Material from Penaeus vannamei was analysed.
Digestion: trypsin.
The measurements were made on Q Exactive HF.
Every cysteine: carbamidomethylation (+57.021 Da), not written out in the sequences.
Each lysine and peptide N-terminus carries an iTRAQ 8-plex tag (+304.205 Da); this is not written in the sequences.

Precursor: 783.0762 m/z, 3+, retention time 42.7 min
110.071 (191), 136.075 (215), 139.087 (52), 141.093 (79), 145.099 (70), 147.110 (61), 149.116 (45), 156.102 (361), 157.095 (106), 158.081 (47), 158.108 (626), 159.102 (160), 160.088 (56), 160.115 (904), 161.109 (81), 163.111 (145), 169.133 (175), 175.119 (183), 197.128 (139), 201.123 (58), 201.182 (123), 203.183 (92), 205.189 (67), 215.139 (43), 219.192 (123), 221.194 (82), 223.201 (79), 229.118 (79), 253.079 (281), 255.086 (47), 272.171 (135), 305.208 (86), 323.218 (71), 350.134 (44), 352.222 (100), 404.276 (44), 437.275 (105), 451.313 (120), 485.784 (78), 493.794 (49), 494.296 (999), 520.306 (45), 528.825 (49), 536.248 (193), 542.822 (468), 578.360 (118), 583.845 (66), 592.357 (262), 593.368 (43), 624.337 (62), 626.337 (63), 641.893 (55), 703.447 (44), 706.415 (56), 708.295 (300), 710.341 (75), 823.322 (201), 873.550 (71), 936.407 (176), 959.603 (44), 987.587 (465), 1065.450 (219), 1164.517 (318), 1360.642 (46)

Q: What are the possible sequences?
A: RIEVANPVVELDGDEMTR (0.99)

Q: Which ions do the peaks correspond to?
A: 494.296 is b6++, 542.822 is b7++, 987.587 is b6, 1164.517 is y10, 708.295 is y6, 592.357 is b8++, 1065.450 is y9, 823.322 is y7, 536.248 is y4, 175.119 is y1, 936.407 is y8, 169.133 is internal-PV-CO, 197.128 is internal-PV, 437.275 is b5++, 352.222 is b3++, 229.118 is internal-EV, 485.784 is b6-NH3++, 873.550 is b5, 583.845 is b8-NH3++, 201.123 is internal-EV-CO, 706.415 is b10++, 641.893 is b9++, 1360.642 is y12, 703.447 is b3

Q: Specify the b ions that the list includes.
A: b3, b5, b6, b7, b8, b9 and b10.

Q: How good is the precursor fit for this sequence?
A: Compared with the calculated m/z (783.0791), the error amounts to -3.8 ppm.

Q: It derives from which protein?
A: Isocitrate dehydrogenase [NADP] (C7M84_023456, A0A3R7SZS6), residues 38 to 55.